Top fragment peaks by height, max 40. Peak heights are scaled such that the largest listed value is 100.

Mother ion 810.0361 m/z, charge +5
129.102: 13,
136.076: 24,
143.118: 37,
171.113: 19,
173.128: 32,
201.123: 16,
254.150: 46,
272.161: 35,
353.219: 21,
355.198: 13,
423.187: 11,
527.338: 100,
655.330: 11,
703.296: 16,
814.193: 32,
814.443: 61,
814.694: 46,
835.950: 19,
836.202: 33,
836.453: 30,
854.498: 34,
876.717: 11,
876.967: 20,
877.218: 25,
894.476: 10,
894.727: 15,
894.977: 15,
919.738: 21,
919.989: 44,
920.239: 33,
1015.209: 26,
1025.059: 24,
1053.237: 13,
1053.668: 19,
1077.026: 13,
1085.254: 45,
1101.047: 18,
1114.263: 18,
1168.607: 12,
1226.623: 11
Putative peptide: GITVTAYSPLGSPDRPWAKPEDPSLLEDPK[Propionyl]IKEIAAK (25%); GITVTAYSPLGSPDRPWAKPEDPSLLEDPKIK[Propionyl]EIAAK (10%)
Observed mass: 4045.144 Da
Peak identities for the leading candidate:
y(1)-H2O+ 129.102
imm(Y) 136.076
a(2)+ 143.118
b(2)+ 171.113
y(2)-NH3+ 201.123
b(3)-H2O+ 254.150
b(3)+ 272.161
b(4)-H2O+ 353.219
int. KPE 355.198
int. TAYS 423.187
y(9)++ 527.338
int. PSLLED 655.330
y(15)++ 854.498
y(27)+++ 1015.209
y(18)++ 1025.059
y(9)+ 1053.668
y(29)+++ 1085.254
y(30)+++ 1114.263

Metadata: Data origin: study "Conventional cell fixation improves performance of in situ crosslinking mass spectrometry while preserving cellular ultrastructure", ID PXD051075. The study's record names Escherichia coli and Homo sapiens. The sample: strain: A549; material: cells; treatment: no fixation; dose: 1 mM labeling reagent; time: 30 min labeling; medium: Ham's F-12K with 10% FBS. Digestion protease: trypsin. Tandem mass spectra were obtained on Orbitrap Eclipse by means of HCD fragmentation.